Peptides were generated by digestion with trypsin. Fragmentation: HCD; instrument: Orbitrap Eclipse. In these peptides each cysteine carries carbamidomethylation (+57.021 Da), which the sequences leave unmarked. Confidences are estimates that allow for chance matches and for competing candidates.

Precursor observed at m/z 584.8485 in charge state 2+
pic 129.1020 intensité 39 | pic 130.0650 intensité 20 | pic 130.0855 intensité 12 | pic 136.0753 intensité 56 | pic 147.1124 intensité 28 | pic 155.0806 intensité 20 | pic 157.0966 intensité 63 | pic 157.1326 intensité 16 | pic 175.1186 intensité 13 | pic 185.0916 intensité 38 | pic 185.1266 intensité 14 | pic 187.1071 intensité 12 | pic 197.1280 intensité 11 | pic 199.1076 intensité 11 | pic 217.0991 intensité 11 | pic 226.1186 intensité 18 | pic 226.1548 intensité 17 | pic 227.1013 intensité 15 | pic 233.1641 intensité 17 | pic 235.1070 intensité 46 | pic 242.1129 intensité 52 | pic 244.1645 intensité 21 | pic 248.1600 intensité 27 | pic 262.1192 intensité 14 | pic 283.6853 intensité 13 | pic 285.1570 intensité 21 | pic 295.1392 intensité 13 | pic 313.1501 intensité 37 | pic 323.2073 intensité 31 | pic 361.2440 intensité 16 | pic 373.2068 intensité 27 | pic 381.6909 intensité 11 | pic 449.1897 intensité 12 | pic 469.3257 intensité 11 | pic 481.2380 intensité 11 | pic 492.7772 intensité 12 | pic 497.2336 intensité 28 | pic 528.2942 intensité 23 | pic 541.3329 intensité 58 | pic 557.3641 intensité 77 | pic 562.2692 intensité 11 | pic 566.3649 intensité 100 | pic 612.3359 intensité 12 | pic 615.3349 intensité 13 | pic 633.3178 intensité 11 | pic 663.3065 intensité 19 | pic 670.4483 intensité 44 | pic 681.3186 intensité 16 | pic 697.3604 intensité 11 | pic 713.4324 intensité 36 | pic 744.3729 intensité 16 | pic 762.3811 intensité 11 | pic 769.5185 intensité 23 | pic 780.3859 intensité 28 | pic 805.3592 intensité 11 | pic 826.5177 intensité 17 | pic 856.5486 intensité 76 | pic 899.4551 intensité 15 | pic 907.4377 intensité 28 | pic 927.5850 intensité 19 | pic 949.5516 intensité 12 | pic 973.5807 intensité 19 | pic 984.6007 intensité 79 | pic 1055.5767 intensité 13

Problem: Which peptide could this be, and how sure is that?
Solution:
- SPGASVLPVLTK, near certain

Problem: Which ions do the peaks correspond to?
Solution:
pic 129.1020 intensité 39 y1-H2O | pic 130.0650 intensité 20 unknown | pic 130.0855 intensité 12 y1-NH3 | pic 136.0753 intensité 56 unknown | pic 147.1124 intensité 28 y1 | pic 155.0806 intensité 20 internal PG | pic 157.0966 intensité 63 a2 | pic 157.1326 intensité 16 unknown | pic 175.1186 intensité 13 unknown | pic 185.0916 intensité 38 b2 | pic 185.1266 intensité 14 unknown | pic 187.1071 intensité 12 internal SV | pic 197.1280 intensité 11 internal PV | pic 199.1076 intensité 11 unknown | pic 217.0991 intensité 11 unknown | pic 226.1186 intensité 18 internal PGA | pic 226.1548 intensité 17 unknown | pic 227.1013 intensité 15 unknown | pic 233.1641 intensité 17 unknown | pic 235.1070 intensité 46 unknown | pic 242.1129 intensité 52 b3 | pic 244.1645 intensité 21 unknown | pic 248.1600 intensité 27 y2 | pic 262.1192 intensité 14 unknown | pic 283.6853 intensité 13 unknown | pic 285.1570 intensité 21 a4 | pic 295.1392 intensité 13 b4-H2O | pic 313.1501 intensité 37 b4 | pic 323.2073 intensité 31 unknown | pic 361.2440 intensité 16 y3 | pic 373.2068 intensité 27 unknown | pic 381.6909 intensité 11 unknown | pic 449.1897 intensité 12 unknown | pic 469.3257 intensité 11 unknown | pic 481.2380 intensité 11 b6-H2O | pic 492.7772 intensité 12 unknown | pic 497.2336 intensité 28 unknown | pic 528.2942 intensité 23 unknown | pic 541.3329 intensité 58 y11 2+ | pic 557.3641 intensité 77 y5 | pic 562.2692 intensité 11 unknown | pic 566.3649 intensité 100 unknown | pic 612.3359 intensité 12 b7 | pic 615.3349 intensité 13 unknown | pic 633.3178 intensité 11 unknown | pic 663.3065 intensité 19 unknown | pic 670.4483 intensité 44 y6 | pic 681.3186 intensité 16 unknown | pic 697.3604 intensité 11 unknown | pic 713.4324 intensité 36 unknown | pic 744.3729 intensité 16 unknown | pic 762.3811 intensité 11 unknown | pic 769.5185 intensité 23 y7 | pic 780.3859 intensité 28 unknown | pic 805.3592 intensité 11 unknown | pic 826.5177 intensité 17 unknown | pic 856.5486 intensité 76 y8 | pic 899.4551 intensité 15 unknown | pic 907.4377 intensité 28 unknown | pic 927.5850 intensité 19 y9 | pic 949.5516 intensité 12 unknown | pic 973.5807 intensité 19 unknown | pic 984.6007 intensité 79 y10 | pic 1055.5767 intensité 13 unknown
Probably mixed in: DFYELEPEK [z=2] - 373.21 y3, 615.33 y5, 744.37 y6, 907.44 y7